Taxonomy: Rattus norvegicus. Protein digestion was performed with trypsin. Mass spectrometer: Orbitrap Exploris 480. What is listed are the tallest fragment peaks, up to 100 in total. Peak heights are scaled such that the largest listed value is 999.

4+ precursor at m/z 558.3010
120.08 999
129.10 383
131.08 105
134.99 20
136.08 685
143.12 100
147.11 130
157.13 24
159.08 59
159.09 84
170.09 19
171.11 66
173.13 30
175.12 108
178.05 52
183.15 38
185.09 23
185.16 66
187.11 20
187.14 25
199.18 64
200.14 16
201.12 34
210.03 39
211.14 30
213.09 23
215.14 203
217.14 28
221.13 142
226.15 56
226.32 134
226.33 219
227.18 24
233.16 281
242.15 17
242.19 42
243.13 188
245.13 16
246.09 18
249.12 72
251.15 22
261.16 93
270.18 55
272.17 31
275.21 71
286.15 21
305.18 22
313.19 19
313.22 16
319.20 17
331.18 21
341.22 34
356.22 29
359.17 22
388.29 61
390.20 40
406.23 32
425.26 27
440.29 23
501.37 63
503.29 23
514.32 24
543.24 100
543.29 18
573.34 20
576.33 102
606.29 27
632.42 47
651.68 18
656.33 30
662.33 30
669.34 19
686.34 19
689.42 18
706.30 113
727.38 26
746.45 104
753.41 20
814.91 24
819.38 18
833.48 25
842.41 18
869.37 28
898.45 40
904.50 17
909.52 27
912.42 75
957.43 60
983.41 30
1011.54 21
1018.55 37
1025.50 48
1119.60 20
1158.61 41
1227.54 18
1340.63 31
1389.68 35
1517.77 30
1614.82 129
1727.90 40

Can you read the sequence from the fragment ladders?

The precursor appears at m/z 558.3010 with charge 4+; its neutral mass is 2229.175 Da.

y series from the C-terminal end, starting value H2O + H+ (19.018):
y1 147.11: +128.09 = K
y2 275.21: +128.10 = K
y3 388.29: +113.08 = L/I
y4 501.37: +113.08 = L/I
y5 632.42: +131.05 = M
y6 746.45: +114.03 = N
y7 909.52: +163.07 = Y
y? 1389.68: +480.16 = an unassigned stretch
y? 1517.77: +128.09 = K
y? 1614.82: +97.05 = P
y? 1727.90: +113.08 = L/I
How far from the last y ion to MH+? 502.28 = an unassigned stretch

b ladder as read from the N-terminus, with a proton (1.007) as the base:
b2 261.16: +260.15 = a gap that fits F + L/I (order open)
b3 390.20: +129.04 = E
b4 503.29: +113.09 = L/I
b? 1158.61: +655.32 = an unassigned stretch

Given the precursor mass, the b ion at 1158.61 and the y ion at 1389.68 break bonds that are 317.10 apart: a gap that fits M + W (order open)
Given the precursor mass, the b ion at 1158.61 and the y ion at 909.52 break bonds that are 163.06 apart: Y

So far the sequence reads {260.15}ELLPK{317.10}YYNMLLKK, with masses in place of the unread parts. I and L are not distinguished.

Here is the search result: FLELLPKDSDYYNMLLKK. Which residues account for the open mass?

- FL: calculated 260.152, observed 260.15
- DSD: calculated 317.086, observed 317.10
Calculated mass 2229.176 Da; observed 2229.175 Da.

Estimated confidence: very high, 99%
Ions assigned: immonium F 120.08, y1-H2O 129.10, immonium Y 136.08, y1 147.11, int(LP-CO) 183.15, int(LL-CO) 199.18, int(LP) 211.14, int(LE-CO) 215.14, int(ML-CO) 217.14, int(PK) 226.15, int(LL) 227.18, a2 233.16, int(LK) 242.19, int(LE) 243.13, int(ML) 245.13, int(NM) 246.09, b2 261.16, y2 275.21, int(LEL) 356.22, int(NML) 359.17, y3 388.29, b3 390.20, y4 501.37, b4 503.29, int(PKDSD) 543.24, y5 632.42, y11-H2O^2 686.34, int(PKDSDY) 706.30, y6 746.45, y7 909.52, b10 1158.61, y11 1389.68, y12 1517.77, y13 1614.82, y14 1727.90